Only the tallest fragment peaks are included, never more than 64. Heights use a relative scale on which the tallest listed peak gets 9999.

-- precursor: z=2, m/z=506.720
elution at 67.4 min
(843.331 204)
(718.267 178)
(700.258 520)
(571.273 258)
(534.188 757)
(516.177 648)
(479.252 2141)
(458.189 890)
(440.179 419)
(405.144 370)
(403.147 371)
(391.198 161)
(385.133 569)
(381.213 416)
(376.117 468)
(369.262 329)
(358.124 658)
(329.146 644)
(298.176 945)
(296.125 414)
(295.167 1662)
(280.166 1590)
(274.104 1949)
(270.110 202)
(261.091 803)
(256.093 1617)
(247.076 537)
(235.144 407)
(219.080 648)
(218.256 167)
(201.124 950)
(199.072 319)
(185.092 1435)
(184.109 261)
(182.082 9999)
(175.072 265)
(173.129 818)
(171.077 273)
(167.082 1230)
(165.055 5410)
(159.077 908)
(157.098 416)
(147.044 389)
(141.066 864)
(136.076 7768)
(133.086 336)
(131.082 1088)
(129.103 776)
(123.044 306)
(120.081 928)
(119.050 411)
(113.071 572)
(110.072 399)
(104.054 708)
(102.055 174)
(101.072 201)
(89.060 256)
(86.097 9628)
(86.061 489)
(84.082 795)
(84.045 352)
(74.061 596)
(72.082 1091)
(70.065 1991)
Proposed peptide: GTDMEPSLY (confidence 99%)
Mods: none
Bond coverage: 6 of 8
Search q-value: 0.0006
Source protein: DNA polymerase alpha catalytic subunit (POLA1, P09884)
Observed mass: 1011.425 Da
Explained peaks:
- 182.08: y1+
- 86.10: imm L/I
- 136.08: imm Y
- 479.25: y4+
- 70.07: imm P
- 274.10: b3+
- 295.17: y2+
- 256.09: b3-H2O+
- 280.17: PSL-H2O internal
- 185.09: PS internal
- 167.08: PS-H2O internal
- 131.08: a2+
- 201.12: SL internal
- 298.18: PSL internal
- 159.08: b2+
- 141.07: b2-H2O+
- 173.13: SL-CO internal
- 261.09: ME internal
- 534.19: b5+
- 104.05: imm M
- 516.18: b5-H2O+
- 219.08: DM-CO internal
- 74.06: imm T
- 247.08: DM internal
- 700.26: b7-H2O+
- 376.12: DME internal
- 157.10: PS-CO internal
- 405.14: b4+
- 84.05: imm E-H2O
- 718.27: b7+
- 102.06: imm E

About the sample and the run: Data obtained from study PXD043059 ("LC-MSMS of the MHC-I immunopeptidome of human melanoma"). Biological source: Homo sapiens. Conditions of this sample: extract: MHC class I immunoprecipitated peptides. Keep in mind that nobody digested this sample with a protease before measuring it. The instrument used was orbitrap.